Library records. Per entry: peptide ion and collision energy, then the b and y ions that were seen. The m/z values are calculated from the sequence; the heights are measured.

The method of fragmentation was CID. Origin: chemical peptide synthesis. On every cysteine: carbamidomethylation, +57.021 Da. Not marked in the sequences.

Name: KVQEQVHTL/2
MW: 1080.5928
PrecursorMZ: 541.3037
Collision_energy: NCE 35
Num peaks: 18
228.171 5 b2
233.150 14 y2
356.229 4 b3
356.703 2 b6 2+
370.208 20 y3
425.233 85 b7 2+
427.722 1 y7 2+
469.277 6 y4
475.756 100 b8 2+
477.256 3 y8 2+
485.272 54 b4
597.336 13 y5
613.330 4 b5
712.399 34 b6
726.378 11 y6
849.458 33 b7
854.437 17 y7
953.505 23 y8

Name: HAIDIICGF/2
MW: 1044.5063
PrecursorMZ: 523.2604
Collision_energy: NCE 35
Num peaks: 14
166.086 13 y1
223.108 31 y2
332.195 4 b6 2+
383.138 98 y3
412.210 10 b7 2+
437.214 3 b4
440.721 24 b8 2+
496.222 21 y4
550.298 22 b5
609.307 2 y5
663.382 100 b6
724.333 2 y6
823.413 63 b7
880.435 24 b8

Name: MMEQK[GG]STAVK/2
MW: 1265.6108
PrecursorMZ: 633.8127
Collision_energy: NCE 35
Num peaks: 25
246.181 11 y2
253.153 5 y5 2+
263.088 18 b2
317.218 20 y3
374.222 2 y6 2+
392.131 19 b3
418.266 39 y4
425.183 14 b6 2+
438.251 13 y7 2+
475.707 9 b7 2+
502.772 55 y8 2+
505.298 60 y5
511.226 7 b8 2+
520.189 38 b4
560.760 12 b9 2+
568.292 100 y9 2+
747.436 47 y6
762.327 33 b5
849.359 10 b6
875.495 46 y7
950.407 9 b7
1004.537 78 y8
1021.444 22 b8
1120.513 61 b9
1135.578 10 y9

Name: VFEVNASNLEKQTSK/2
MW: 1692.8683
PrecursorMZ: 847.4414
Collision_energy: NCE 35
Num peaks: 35
247.144 6 b2
335.193 16 y3
376.187 35 b3
417.240 2 y7 2+
463.251 23 y4
474.261 3 y8 2+
475.255 8 b4
517.777 5 y9 2+
553.296 2 y10 2+
589.298 7 b5
591.346 44 y5
610.318 26 y11 2+
616.320 6 b11 2+
660.335 86 b6
680.349 2 b12 2+
720.389 32 y6
724.373 81 y13 2+
730.873 6 b13 2+
747.367 6 b7
774.389 5 b14 2+
797.907 42 y14 2+
833.473 17 y7
861.410 3 b8
947.516 35 y8
974.494 17 b9
1034.548 99 y9
1103.537 20 b10
1105.585 64 y10
1219.628 100 y11
1231.632 7 b11
1318.696 22 y12
1359.690 18 b12
1447.739 13 y13
1460.738 17 b13
1547.770 8 b14